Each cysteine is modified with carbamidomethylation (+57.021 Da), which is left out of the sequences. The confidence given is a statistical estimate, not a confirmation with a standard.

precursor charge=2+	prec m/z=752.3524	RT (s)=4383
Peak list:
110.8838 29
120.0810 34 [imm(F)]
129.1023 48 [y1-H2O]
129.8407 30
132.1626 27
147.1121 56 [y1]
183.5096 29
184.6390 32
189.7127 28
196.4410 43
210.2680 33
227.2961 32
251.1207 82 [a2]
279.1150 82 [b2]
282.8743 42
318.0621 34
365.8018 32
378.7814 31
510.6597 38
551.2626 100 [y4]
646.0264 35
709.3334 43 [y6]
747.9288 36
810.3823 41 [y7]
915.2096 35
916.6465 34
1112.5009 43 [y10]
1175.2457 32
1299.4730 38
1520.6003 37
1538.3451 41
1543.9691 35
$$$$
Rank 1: MFISSQTSAPCFK
Probability correct: 0.99
Also possible: -
Molecular formula: C66H102N16O20S2 | Theoretical neutral mass: 1502.6898 Da | Bonds covered: 6 of 12 | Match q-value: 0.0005 | Source protein: Proteasome assembly chaperone 2 (PSMG2, A0A671TPV9) | Location: 1-13 | Measured neutral mass: 1502.690 Da | Order taken from the database: M1-F2, S4-Q6, S8-A9, P10-F12

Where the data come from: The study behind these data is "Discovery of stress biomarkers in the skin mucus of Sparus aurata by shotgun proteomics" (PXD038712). The sample is from Sparus aurata. Conditions of this sample: material: skin mucus; treatment: hypoxia. The protease here was trypsin. MS used: Q Exactive.